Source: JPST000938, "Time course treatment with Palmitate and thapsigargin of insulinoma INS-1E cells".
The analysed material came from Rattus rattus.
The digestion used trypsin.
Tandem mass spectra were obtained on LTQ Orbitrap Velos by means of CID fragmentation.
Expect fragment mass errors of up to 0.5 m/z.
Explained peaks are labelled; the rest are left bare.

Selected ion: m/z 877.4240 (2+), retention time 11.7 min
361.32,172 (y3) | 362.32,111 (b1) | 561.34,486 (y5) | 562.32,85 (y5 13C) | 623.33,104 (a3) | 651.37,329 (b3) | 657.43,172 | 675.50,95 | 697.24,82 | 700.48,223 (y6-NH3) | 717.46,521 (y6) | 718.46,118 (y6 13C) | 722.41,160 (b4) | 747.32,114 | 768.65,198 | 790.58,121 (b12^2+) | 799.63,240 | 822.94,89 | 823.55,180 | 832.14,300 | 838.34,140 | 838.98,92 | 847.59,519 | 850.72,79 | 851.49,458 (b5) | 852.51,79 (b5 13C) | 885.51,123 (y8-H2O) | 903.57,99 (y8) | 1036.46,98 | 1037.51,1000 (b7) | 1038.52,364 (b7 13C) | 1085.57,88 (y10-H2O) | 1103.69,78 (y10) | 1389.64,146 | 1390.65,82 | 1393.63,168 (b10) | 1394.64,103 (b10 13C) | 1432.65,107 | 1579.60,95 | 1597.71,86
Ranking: {"[iTRAQ8plex]-GC[Carbamidomethyl]EAEADRAEVSR": "99%"}
Modifications: an iTRAQ 8-plex tag on the N-terminus and carbamidomethylation on C2
Chemical formula: C62[13C]7H116N23[15N]O27S
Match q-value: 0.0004
Residues the ladder does not order: C2-E3, A6-D7, A9-E10, V11-S12